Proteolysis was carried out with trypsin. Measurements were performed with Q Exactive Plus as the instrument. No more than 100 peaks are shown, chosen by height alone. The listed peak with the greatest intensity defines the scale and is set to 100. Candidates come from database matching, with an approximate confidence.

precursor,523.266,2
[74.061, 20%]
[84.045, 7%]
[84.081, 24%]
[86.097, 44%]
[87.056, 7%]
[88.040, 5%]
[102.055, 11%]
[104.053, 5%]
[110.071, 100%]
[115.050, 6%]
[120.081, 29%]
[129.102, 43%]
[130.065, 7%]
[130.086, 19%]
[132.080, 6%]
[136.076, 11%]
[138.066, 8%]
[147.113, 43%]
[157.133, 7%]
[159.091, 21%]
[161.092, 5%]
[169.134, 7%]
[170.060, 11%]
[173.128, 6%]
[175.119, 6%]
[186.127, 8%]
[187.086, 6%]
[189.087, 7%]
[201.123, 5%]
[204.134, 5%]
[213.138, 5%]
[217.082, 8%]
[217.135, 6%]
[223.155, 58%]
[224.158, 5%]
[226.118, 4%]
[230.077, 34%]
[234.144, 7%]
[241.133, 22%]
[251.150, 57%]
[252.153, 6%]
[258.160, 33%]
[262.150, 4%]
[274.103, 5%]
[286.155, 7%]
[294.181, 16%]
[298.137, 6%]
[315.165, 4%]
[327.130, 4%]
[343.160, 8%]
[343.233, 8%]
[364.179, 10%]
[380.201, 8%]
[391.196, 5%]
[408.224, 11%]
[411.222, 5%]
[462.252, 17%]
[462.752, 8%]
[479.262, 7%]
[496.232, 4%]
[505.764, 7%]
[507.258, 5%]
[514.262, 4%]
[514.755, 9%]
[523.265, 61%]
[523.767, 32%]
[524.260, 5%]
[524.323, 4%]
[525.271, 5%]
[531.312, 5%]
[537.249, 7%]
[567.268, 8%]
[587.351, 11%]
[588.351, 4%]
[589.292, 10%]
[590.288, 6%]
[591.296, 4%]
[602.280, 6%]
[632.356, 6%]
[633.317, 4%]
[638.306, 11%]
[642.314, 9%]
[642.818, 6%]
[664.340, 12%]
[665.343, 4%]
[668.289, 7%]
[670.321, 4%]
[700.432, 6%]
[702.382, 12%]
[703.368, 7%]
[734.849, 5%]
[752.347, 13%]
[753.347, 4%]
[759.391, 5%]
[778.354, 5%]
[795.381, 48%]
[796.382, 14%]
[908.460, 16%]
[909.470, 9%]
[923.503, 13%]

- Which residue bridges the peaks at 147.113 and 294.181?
  The gap equals 147.068 and corresponds to phenylalanine (F), which has a residue mass of 147.068.

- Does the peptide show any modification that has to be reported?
  None.

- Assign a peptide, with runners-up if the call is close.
  - HLMNAANFK (confident)

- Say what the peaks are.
  y1 at 147.113; y2 at 294.181; y3 at 408.224; y4 at 479.262; y6 at 664.340; y7 at 795.381; y8 at 908.460; b2 at 251.150; b4 at 496.232; b5 at 567.268; b6 at 638.306; b7 at 752.347; y1-H2O at 129.102; y1-NH3 at 130.086; y3-NH3 at 391.196; y7-NH3 at 778.354; b3-H2O at 364.179; a2 at 223.155; p-H2O(2+) at 514.262; p-NH3(2+) at 514.755; p(2+) at 523.265; imm(K-NH3) at 84.081; imm(L/I) at 86.097; imm(N) at 87.056; imm(M) at 104.053; imm(H) at 110.071; imm(F) at 120.081; a2 13C at 224.158; b2 13C at 252.153; p(2+) 13C at 523.767; y6 13C at 665.343; b7 13C at 753.347; y7 13C at 796.382; y8 13C at 909.470